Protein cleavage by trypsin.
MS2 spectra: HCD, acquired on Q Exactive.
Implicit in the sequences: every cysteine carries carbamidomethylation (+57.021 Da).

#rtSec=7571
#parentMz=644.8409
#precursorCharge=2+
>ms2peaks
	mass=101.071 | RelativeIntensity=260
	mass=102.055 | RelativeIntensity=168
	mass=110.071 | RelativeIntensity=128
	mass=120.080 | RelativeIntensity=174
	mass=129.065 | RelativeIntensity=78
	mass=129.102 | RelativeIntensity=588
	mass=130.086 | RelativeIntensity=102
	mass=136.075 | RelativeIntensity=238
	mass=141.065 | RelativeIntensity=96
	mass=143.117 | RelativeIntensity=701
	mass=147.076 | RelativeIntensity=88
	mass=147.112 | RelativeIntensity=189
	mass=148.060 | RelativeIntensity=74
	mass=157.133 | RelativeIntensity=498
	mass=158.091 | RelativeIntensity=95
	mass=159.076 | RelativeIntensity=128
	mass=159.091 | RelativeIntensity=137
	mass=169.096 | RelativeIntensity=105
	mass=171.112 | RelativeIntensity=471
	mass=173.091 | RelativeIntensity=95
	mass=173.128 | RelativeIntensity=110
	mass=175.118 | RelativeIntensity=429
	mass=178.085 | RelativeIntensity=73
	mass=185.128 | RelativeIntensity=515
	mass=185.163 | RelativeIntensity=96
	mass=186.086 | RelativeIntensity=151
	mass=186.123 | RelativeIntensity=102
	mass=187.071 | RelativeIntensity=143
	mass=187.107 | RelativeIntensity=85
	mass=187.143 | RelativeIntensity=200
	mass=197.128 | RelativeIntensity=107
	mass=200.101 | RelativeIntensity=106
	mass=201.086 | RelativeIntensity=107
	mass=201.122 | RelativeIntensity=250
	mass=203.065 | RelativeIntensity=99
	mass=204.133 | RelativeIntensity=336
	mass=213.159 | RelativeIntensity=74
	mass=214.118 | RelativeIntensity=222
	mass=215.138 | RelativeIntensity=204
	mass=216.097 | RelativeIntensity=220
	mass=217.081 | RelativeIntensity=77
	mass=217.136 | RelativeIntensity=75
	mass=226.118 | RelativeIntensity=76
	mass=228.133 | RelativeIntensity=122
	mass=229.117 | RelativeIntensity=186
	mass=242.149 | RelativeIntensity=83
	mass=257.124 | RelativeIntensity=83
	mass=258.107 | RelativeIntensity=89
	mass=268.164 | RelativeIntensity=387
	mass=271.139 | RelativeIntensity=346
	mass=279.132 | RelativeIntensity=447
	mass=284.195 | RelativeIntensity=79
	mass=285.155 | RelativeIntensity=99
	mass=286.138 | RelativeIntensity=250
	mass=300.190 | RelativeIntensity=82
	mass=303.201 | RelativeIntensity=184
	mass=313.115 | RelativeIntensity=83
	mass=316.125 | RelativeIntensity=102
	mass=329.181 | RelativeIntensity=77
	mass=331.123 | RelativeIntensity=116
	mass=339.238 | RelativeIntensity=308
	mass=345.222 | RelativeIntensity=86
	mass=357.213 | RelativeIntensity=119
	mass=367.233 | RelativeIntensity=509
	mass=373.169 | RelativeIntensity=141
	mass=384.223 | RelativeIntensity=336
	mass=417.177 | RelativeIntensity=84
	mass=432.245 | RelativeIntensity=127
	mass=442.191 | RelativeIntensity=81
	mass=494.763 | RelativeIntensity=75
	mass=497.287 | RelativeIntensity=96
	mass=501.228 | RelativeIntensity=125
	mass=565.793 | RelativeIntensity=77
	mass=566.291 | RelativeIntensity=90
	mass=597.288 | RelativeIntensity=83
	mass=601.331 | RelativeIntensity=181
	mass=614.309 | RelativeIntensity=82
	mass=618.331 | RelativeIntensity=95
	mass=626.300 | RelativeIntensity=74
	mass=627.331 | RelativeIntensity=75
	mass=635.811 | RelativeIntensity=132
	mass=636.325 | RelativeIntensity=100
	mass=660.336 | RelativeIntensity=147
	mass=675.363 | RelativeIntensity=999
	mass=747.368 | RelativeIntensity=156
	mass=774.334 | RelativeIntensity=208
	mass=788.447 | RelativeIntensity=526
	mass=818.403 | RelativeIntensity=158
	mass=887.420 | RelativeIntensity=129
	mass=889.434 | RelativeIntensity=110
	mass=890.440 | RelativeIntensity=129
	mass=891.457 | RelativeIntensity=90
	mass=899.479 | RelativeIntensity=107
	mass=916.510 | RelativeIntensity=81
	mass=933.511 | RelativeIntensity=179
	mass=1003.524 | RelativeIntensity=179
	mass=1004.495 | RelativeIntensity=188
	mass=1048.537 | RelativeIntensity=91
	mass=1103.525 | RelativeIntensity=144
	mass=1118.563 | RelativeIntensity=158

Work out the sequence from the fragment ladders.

Since the precursor at m/z 644.8409 has charge 2+, its neutral mass is 1287.667 Da.

Stepping through the y ions from the C-terminus, beginning from water plus a proton (19.018):
y1 147.112: +128.094 = K
y2 204.133: +57.021 = G
y3 303.201: +99.068 = V
y4 432.245: +129.044 = E
y(n) 675.363: +243.118 = a gap that fits D + K, or G + W, or R + S (order open)
y(n) 788.447: +113.084 = L/I
y(n) 916.510: +128.063 = Q
y(n) 1118.563: +202.053 = a gap that fits D + S (order open)
Step from the final y ion to the whole peptide (MH+): 170.11 = a gap that fits A + V, or G + L/I (order open)

The b series goes from the N-terminus, and its starting value is a proton (1.007):
b2 171.112: +170.105 = a gap that fits A + V, or G + L/I (order open)
b3 286.138: +115.026 = D
b4 373.169: +87.031 = S
b5 501.228: +128.059 = Q
b6 614.309: +113.081 = L/I

So far the sequence reads [170.105]DSQL[243.118]EVGK, with masses in place of the unread parts. I and L are not distinguished.

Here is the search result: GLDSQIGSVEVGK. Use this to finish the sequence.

170.105 = GL (calculated 170.106)
243.118 = GSV (calculated 243.122)
Peptide mass: 1287.667 Da (calculated).

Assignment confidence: near certain, 99%
Identified fragments: 101.071 is imm. Q, 102.055 is imm. E, 129.102 is y1-H2O, 130.086 is y1-NH3, 143.117 is a2, 147.112 is y1, 171.112 is b2, 186.123 is y2-H2O, 187.107 is y2-NH3, 204.133 is y2, 286.138 is b3, 303.201 is y3, 313.115 is int(DSQ-H2O), 329.181 is y7-H2O++, 331.123 is int(DSQ), 357.213 is int(IGSV), 373.169 is b4, 432.245 is y4, 501.228 is b5, 597.288 is b6-NH3, 614.309 is b6, 636.325 is parent-NH3++, 675.363 is y7, 788.447 is y8, 899.479 is y9-NH3, 916.510 is y9, 1118.563 is y11